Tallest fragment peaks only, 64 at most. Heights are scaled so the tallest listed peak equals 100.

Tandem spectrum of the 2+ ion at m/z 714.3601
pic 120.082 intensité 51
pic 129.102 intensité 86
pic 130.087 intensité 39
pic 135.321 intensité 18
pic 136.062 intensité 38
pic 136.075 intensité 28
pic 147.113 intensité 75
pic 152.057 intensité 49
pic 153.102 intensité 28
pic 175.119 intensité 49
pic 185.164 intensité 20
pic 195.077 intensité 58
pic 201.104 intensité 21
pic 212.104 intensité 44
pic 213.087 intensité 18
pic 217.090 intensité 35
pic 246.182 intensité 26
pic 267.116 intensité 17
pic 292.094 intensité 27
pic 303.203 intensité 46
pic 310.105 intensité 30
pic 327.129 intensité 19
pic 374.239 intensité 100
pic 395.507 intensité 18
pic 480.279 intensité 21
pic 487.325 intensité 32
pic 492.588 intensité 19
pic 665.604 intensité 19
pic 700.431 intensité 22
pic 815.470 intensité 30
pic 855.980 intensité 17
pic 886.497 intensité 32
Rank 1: NPDNTADNVIAGVK (prob. 0.99)
Modified residues: none
Elemental formula: C59H98N18O23
Monoisotopic mass: 1426.7052 Da
Bonds covered: 10 of 13
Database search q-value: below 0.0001
Protein: Exported protein (PMI3391, B4F292)
Organism: Proteus mirabilis
Measured neutral mass: 1426.706 Da
Assignments:
- y1, 147.113
- y2, 246.182
- y3, 303.203
- y4, 374.239
- y5, 487.325
- y7, 700.431
- y8, 815.470
- y9, 886.497
- b2, 212.104
- b3, 327.129
- y1-H2O, 129.102
- y1-NH3, 130.087
- b2-NH3, 195.077
- b3-NH3, 310.105
- internal PD, 213.087

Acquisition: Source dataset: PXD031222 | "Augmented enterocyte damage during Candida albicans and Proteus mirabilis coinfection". The study covers Candida albicans and Proteus mirabilis HI4320. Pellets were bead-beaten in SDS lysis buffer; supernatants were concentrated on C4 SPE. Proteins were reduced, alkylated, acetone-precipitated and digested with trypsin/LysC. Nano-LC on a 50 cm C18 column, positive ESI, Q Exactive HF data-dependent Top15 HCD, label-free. Conditions of this sample: strain: HI4320; medium: KBM cell culture medium; treatment: none (unconditioned medium); time: 5 h. Cleaved with trypsin. For these measurements the instrument was Q Exactive HF.